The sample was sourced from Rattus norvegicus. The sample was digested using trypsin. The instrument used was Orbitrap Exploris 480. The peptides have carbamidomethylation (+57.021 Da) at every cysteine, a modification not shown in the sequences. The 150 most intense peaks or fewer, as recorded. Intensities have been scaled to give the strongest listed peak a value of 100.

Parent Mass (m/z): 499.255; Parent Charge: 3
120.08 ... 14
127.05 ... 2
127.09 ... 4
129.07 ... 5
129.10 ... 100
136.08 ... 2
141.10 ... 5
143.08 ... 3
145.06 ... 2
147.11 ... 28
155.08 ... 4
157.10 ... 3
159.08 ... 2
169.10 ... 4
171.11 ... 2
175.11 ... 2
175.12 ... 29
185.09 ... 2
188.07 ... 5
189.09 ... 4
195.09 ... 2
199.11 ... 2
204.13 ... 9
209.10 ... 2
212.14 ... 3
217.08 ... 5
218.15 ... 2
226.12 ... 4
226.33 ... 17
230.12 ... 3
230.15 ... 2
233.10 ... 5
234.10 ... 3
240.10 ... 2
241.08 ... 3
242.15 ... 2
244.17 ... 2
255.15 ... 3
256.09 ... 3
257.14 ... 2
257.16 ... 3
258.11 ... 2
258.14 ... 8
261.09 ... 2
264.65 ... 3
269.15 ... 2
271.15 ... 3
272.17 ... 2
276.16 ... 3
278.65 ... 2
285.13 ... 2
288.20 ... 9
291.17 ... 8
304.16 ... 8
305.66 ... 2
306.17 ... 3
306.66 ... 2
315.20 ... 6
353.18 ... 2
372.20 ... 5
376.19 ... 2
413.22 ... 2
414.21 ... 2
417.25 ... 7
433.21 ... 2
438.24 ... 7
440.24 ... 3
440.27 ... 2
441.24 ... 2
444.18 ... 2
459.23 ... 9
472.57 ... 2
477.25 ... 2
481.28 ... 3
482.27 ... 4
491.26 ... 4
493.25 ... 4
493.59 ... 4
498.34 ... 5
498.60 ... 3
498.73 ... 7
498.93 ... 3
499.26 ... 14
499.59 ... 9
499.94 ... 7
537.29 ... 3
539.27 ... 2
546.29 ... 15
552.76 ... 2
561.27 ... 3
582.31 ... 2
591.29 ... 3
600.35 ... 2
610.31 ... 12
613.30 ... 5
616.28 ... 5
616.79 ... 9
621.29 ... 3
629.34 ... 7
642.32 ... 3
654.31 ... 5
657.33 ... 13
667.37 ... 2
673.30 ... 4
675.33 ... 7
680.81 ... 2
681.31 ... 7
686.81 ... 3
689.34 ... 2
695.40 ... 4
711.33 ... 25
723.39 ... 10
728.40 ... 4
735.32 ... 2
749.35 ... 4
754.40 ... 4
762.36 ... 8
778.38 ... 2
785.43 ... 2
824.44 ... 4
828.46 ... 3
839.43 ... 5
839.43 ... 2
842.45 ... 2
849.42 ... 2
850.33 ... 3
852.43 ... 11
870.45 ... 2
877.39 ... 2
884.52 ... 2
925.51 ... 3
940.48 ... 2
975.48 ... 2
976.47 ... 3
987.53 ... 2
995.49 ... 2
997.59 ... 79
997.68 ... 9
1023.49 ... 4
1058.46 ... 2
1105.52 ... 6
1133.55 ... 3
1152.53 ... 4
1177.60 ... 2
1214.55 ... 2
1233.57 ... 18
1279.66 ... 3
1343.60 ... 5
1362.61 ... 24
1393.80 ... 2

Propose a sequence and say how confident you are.
TNRSPTKGSEFSGK
Confidence in the match: very high, 99%
Other contenders: none close

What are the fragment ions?
147.11 is y1 +K | 204.13 is y2 +G | 291.17 is y3 +S | 438.24 is y4 +F | 654.31 is y6 +SE | 711.33 is y7 +G | 839.43 is y8 +K | 940.48 is y9 +T | 372.20 is b3 +TNR | 459.23 is b4 +S | 230.12 is b4++ | 278.65 is b5++ +P | 657.33 is b6 +T | 785.43 is b7 +K | 842.45 is b8 +G | 675.33 is b13++ | 129.10 is y1-H2O | 689.34 is y13-NH3++ | 824.44 is b8-H2O | 629.34 is a6 | 493.25 is prec-H2O+++ | 499.26 is prec+++ | 120.08 is immonium F | 493.59 is prec-H2O+++ iso1 | 499.59 is prec+++ iso1
Apparently also in the isolation window: KM(+15.99)KDTDSEEEIR, 3+, precursor 499.57. Ions: 175.12 is y1 | 288.20 is y2 | 417.25 is y3 | 546.29 is y4 | 762.36 is y6 | 877.39 is y7